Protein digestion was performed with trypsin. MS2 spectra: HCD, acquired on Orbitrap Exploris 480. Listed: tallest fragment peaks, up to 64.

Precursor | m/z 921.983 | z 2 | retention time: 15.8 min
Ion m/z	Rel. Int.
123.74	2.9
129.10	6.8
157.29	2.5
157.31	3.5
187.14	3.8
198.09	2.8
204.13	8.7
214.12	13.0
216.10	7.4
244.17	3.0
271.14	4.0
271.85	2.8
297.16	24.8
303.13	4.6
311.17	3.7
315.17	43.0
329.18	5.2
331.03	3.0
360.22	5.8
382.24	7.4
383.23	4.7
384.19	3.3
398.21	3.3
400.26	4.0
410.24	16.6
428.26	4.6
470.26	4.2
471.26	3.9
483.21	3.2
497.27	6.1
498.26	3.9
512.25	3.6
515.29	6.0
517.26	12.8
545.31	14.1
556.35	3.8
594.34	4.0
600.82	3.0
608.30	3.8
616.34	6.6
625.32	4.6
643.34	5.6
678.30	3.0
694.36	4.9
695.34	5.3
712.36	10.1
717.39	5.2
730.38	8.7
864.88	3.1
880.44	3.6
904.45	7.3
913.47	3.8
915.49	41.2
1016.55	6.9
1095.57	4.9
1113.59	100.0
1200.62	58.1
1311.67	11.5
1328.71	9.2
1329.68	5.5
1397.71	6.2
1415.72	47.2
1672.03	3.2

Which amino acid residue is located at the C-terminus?
Glycine, written G.

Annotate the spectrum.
{"y2 +KG": 204.13, "y4 +GV": 360.22, "y6 +GQ": 545.31, "y7 +A": 616.34, "y8 +T": 717.39, "y10 +PT": 915.49, "y11 +T": 1016.55, "y12 +P": 1113.59, "y13 +S": 1200.62, "y13^2": 600.82, "y15 +SQ": 1415.72, "b2 +VN": 214.12, "b3 +T": 315.17, "b4 +I": 428.26, "b5 +S": 515.29, "b6 +Q": 643.34, "b7 +S": 730.38, "y5-17": 471.26, "y14-17": 1311.67, "y15-18": 1397.71, "b3-18": 297.16, "b4-18": 410.24, "b5-18": 497.27, "b5-17": 498.26, "b7-18": 712.36, "a4": 400.26, "parent-17^2": 913.47, "int(NT-18)": 198.09, "int(NT)": 216.10, "int(SQS)": 303.13, "int(NTI-18)": 311.17, "int(NTI)": 329.18}

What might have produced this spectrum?
VNTISQSPTPTTAGQGVKG
Assignment confidence: confident, 99%

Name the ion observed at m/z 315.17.
The peak at m/z 315.17 belongs to b3, i.e. the first 3 residues (VNT), charge 1+.